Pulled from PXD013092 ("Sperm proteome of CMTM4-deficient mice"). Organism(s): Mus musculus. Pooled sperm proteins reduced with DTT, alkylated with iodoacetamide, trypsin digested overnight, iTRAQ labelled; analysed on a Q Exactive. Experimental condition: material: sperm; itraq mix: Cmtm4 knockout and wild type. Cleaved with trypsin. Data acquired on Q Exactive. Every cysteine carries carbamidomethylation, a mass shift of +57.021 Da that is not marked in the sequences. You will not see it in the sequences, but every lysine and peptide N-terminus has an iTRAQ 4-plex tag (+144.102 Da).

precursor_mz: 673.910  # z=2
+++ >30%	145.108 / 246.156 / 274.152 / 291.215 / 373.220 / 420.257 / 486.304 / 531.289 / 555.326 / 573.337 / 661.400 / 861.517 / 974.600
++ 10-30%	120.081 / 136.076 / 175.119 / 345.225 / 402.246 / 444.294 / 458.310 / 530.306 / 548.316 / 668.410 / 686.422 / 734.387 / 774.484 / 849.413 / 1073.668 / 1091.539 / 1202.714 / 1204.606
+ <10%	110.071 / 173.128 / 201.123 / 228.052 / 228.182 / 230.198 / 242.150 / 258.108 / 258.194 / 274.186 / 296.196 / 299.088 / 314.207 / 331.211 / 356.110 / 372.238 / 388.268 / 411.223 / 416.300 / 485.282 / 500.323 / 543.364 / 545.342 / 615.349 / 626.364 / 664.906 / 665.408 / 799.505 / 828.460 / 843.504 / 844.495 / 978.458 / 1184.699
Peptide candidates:
1. EVLSLLQEK [0.99]
Modified residues: only the fixed ones
Monoisotopic mass: 1345.8061 Da
Share of listed intensity explained: 78%
Cleavages seen: 8 of 8
Protein's organism: Mus musculus
Measured neutral mass: 1345.805 Da
Order not fixed by the main ion series: none
Fragment assignments:
| m/z | ion |
|---|---|
| 145.108 | intact tag |
| 173.128 | internal LS-CO |
| 201.123 | internal LS |
| 242.150 | internal LQ |
| 246.156 | a1 |
| 258.108 | internal QE |
| 274.152 | b1 |
| 274.186 | y1-NH3 |
| 291.215 | y1 |
| 296.196 | internal LSL-H2O |
| 314.207 | internal LSL |
| 345.225 | a2 |
| 373.220 | b2 |
| 402.246 | y2-H2O |
| 420.257 | y2 |
| 458.310 | a3 |
| 486.304 | b3 |
| 530.306 | y3-H2O |
| 531.289 | y3-NH3 |
| 545.342 | a4 |
| 548.316 | y3 |
| 555.326 | b4-H2O |
| 573.337 | b4 |
| 661.400 | y4 |
| 664.906 | precursor-H2O^2 |
| 665.408 | precursor-H2O^2 iso1 |
| 668.410 | b5-H2O |
| 686.422 | b5 |
| 774.484 | y5 |
| 799.505 | b6 |
| 843.504 | y6-H2O |
| 844.495 | y6-NH3 |
| 861.517 | y6 |
| 974.600 | y7 |
| 1073.668 | y8 |